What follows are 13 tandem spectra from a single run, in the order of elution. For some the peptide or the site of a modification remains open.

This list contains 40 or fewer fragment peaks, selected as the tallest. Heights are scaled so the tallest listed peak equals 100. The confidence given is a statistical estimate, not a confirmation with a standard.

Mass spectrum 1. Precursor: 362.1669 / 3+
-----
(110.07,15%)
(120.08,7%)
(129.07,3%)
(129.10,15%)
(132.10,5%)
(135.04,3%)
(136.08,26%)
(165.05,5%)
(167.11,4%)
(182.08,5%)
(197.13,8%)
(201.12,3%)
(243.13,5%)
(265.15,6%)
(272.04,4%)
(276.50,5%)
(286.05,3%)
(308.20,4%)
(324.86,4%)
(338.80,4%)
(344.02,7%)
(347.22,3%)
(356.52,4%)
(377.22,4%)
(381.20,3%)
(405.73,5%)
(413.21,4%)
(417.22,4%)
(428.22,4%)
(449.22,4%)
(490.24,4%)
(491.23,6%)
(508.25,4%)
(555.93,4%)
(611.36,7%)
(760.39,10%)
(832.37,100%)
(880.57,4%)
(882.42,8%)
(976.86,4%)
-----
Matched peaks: none
Ranking: no confident match

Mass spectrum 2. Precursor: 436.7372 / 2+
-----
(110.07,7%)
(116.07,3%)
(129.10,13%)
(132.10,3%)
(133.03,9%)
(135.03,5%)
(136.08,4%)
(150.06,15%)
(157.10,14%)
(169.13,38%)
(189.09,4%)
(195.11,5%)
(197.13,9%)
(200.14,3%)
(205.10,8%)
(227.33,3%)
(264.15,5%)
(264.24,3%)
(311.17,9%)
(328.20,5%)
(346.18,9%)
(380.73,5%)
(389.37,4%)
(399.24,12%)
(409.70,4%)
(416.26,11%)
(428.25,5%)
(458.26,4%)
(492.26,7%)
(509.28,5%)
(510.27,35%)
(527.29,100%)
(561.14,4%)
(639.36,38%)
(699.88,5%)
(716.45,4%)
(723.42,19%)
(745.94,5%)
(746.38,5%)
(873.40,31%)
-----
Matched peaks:
| m/z | ion |
|---|---|
| 150.06 | y(1) |
| 346.18 | y(3) |
| 200.14 | b(2) |
| 328.20 | b(3) |
| 399.24 | b(4) |
| 527.29 | b(5) |
| 264.15 | b(5)^2 |
| 723.42 | b(7) |
| 311.17 | b(3)-NH3 |
| 509.28 | b(5)-H2O |
| 510.27 | b(5)-NH3 |
| 169.13 | int PV-CO |
| 197.13 | int PV |
Ranking: {"KAQAQPVM": "75%", "something unlisted": "25%"}

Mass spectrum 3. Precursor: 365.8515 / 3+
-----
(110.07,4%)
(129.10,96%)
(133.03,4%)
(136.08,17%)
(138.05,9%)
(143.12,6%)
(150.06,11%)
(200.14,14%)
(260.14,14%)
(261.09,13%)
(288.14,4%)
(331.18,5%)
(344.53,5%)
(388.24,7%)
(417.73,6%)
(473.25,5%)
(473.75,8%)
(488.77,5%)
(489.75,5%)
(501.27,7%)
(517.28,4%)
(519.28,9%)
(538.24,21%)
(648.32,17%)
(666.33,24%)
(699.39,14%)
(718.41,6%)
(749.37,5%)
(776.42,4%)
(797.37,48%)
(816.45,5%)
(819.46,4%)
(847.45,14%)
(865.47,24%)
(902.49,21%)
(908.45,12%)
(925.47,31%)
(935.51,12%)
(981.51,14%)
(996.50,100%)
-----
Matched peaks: none
Ranking: none found

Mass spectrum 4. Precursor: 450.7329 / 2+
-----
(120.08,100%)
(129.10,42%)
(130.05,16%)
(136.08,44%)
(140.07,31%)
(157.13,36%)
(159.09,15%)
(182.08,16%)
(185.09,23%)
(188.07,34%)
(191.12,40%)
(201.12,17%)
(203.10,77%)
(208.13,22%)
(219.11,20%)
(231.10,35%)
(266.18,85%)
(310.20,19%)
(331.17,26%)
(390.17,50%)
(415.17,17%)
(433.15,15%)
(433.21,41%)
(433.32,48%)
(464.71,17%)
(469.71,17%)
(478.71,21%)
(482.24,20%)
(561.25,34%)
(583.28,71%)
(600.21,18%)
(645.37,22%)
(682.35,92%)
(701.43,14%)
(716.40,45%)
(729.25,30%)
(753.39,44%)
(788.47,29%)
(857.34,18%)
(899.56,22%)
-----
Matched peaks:
| m/z | ion |
|---|---|
| 182.08 | y(1) |
| 482.24 | y(4) |
| 583.28 | y(5) |
| 682.35 | y(6) |
| 753.39 | y(7) |
| 219.11 | b(2) |
| 191.12 | a(2) |
| 120.08 | immonium F |
| 136.08 | immonium Y |
Ranking: {"FAVTGRSY": "95%"}
Mods: none
Intensity explained: 32%
Backbone bonds with an ion: 5 of 7

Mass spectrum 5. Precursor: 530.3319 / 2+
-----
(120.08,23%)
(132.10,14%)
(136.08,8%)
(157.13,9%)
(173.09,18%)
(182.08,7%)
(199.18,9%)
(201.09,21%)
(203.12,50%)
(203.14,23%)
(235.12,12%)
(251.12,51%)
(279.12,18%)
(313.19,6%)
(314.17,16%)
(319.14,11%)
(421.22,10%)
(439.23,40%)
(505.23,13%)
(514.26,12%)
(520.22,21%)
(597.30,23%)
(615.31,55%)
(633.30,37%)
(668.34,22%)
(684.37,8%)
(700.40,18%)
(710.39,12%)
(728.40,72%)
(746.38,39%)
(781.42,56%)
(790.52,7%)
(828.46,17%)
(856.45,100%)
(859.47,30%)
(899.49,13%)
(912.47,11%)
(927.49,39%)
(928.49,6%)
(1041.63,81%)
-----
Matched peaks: none
Ranking: none found
Seems to contain ions of: AEILLSNHY (2+, m/z 530.28): y(1) 182.08, b(2) 201.09, b(3) 314.17, y(2) 319.14, y(4) 520.22, y(5) 633.30, y(6) 746.38, y(7) 859.47

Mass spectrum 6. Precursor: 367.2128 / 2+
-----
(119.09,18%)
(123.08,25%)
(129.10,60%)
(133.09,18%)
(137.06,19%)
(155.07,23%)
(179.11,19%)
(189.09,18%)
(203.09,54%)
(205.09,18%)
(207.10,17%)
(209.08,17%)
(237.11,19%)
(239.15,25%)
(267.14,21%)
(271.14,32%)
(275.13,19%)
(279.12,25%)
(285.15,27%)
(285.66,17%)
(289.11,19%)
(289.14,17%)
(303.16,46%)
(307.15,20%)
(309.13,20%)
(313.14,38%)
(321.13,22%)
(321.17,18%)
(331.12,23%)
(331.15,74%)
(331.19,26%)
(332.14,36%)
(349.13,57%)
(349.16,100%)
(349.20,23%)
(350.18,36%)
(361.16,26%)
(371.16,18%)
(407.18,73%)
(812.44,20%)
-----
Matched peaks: none
Ranking: no confident match

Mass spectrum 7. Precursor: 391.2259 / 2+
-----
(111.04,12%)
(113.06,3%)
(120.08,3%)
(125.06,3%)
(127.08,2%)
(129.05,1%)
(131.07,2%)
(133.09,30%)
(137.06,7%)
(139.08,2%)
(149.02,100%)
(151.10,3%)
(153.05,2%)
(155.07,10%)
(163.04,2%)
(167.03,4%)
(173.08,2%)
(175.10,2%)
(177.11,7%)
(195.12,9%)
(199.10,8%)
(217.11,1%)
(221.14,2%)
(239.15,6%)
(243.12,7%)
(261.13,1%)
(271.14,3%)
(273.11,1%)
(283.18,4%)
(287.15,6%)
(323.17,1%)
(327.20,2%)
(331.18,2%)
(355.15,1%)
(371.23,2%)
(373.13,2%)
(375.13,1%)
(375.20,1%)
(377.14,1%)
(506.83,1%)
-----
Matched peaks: none
Ranking: not identified

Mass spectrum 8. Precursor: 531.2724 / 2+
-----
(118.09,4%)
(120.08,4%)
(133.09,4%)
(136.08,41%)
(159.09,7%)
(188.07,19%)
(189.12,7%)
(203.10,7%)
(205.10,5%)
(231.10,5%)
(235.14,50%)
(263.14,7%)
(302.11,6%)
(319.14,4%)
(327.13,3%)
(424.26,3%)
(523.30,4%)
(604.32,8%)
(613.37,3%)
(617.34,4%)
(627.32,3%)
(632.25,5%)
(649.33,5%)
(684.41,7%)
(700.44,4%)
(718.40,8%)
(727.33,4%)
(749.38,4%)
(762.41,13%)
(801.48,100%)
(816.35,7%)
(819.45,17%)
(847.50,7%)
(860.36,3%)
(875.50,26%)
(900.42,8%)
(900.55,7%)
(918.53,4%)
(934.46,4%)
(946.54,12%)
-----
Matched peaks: none
Ranking: no confident match

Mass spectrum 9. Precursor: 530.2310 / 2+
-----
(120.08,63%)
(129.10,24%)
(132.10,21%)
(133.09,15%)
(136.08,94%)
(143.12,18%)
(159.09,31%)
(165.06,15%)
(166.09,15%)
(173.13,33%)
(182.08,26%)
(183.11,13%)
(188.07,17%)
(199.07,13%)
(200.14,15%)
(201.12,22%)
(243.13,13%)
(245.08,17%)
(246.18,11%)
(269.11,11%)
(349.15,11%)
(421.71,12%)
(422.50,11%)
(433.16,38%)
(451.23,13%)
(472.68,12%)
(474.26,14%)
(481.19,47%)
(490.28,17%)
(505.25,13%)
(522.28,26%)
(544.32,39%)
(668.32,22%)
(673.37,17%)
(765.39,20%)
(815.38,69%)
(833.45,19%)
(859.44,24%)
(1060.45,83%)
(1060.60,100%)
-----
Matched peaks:
| m/z | ion |
|---|---|
| 349.15 | y(3) |
| 505.25 | y(4) |
| 668.32 | y(5) |
| 815.38 | y(6) |
| 245.08 | b(2) |
| 120.08 | immonium F |
| 136.08 | immonium Y |
| 159.09 | immonium W |
Ranking: {"DEFYRSGW": "90%"}
Mods: none
Intensity explained: 29%
Backbone bonds with an ion: 4 of 7

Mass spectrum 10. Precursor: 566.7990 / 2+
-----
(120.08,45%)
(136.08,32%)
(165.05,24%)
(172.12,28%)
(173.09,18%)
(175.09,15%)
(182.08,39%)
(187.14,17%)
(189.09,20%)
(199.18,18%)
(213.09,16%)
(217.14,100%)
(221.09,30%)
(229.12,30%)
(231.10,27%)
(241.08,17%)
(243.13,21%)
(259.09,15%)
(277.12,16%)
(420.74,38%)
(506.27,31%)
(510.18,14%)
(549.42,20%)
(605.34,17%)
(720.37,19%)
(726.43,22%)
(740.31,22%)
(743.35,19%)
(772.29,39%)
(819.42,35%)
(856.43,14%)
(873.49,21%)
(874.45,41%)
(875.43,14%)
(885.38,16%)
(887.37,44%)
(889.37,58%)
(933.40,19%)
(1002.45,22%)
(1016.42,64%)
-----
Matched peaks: none
Ranking: unidentified

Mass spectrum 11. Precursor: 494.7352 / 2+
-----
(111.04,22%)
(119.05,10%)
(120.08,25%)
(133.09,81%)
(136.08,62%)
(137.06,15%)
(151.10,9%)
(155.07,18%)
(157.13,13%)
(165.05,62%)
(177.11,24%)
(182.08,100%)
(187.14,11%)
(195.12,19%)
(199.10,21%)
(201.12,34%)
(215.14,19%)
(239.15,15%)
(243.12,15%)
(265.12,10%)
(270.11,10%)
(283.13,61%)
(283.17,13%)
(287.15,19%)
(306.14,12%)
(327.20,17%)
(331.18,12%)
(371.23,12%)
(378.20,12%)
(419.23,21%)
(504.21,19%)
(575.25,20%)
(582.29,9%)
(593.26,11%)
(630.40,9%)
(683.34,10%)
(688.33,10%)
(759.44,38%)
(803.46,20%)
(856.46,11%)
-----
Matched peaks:
| m/z | ion |
|---|---|
| 182.08 | y(1) |
| 283.13 | y(2) |
| 593.26 | b(6) |
| 265.12 | y(2)-H2O |
| 378.20 | y(3)-H2O |
| 582.29 | y(5)-H2O |
| 683.34 | y(6)-H2O |
| 270.11 | b(3)-H2O |
| 575.25 | b(6)-H2O |
| 688.33 | b(7)-H2O |
| 306.14 | int TGF |
| 419.23 | int TGFL |
| 120.08 | immonium F |
| 136.08 | immonium Y |
Ranking: {"ASETGFLTY": "90%"}
Mods: none
Intensity explained: 40%
Backbone bonds with an ion: 3 of 8

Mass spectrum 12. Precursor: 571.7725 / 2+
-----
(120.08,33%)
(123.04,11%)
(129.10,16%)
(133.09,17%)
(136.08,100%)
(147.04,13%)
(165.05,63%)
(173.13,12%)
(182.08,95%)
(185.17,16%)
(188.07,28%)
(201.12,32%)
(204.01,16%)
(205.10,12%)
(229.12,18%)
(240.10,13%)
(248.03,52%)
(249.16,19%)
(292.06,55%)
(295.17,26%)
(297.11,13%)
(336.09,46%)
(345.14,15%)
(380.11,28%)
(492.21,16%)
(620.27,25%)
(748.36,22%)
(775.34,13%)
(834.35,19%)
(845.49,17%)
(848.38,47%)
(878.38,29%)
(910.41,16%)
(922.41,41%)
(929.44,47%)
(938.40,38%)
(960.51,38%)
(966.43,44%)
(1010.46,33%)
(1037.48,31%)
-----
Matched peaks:
| m/z | ion |
|---|---|
| 182.08 | y(1) |
| 295.17 | y(2) |
| 492.21 | b(4) |
| 620.27 | b(5) |
| 848.38 | b(7) |
| 345.14 | int SEQ |
| 120.08 | immonium F |
| 136.08 | immonium Y |
Ranking: {"FSEQQLDLY": "90%"}
Mods: none
Intensity explained: 29%
Backbone bonds with an ion: 4 of 8

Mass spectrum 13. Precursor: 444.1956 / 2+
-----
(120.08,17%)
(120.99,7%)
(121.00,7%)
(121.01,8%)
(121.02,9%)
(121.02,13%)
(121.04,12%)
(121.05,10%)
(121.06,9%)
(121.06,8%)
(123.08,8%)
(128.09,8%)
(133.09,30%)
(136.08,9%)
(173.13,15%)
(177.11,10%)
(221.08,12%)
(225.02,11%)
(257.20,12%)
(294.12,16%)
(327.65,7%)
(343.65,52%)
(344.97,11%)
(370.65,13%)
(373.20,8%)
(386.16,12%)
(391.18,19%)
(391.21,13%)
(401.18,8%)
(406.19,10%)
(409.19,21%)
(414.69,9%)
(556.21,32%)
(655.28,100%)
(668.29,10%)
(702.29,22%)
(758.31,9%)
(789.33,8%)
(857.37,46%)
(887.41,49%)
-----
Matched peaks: none
Ranking: no reliable match

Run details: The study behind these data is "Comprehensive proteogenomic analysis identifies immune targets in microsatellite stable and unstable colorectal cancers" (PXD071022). The sample was taken from Homo sapiens. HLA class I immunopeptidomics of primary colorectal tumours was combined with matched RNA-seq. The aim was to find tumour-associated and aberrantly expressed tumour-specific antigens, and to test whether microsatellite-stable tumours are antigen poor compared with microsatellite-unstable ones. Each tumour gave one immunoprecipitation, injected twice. Sample details: material: primary tumor tissue (colon); clinical group: colorectal signet ring cell carcinoma; extract: HLA class I peptides (W6/32 immunoprecipitation). No enzymatic digestion preceded the measurement of these peptides. Spectrometer: Orbitrap Ascend.